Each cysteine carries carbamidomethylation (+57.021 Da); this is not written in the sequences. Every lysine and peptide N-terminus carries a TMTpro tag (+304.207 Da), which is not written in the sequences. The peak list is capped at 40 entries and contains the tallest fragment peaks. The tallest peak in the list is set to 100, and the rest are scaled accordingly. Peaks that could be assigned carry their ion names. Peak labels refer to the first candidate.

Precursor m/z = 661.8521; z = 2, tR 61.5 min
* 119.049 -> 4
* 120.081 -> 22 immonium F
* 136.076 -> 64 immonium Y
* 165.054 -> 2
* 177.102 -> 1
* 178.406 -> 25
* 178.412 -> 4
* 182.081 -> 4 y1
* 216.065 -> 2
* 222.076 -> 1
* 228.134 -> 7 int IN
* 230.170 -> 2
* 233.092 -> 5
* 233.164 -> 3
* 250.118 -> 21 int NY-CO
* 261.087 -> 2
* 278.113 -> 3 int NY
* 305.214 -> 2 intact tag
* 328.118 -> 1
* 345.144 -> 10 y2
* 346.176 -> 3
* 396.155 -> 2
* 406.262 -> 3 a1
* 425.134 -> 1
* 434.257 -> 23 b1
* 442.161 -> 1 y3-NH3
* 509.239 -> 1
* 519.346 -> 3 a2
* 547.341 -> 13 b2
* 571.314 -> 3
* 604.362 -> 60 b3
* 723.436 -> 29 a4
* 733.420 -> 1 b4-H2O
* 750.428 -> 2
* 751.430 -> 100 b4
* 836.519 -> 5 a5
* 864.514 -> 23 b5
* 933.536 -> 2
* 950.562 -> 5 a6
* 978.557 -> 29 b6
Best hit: EIGFINYY (99%)
PTMs: only the fixed ones | Elemental formula: C58[13C]7H92N10[15N]2O17 | Calculated monoisotopic mass: 1321.6879 Da | Matched intensity: 86% | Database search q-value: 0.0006 | Species: Homo sapiens | Measured neutral mass: 1321.690 Da | Cleavage: one end was not made by the enzyme | Stretches of unproven order: none

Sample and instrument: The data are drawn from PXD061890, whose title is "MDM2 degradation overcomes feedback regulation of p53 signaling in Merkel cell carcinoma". The sample comes from Homo sapiens. Digestion of the proteins employed trypsin. Note that the data were acquired on Orbitrap Fusion Lumos with HCD fragmentation.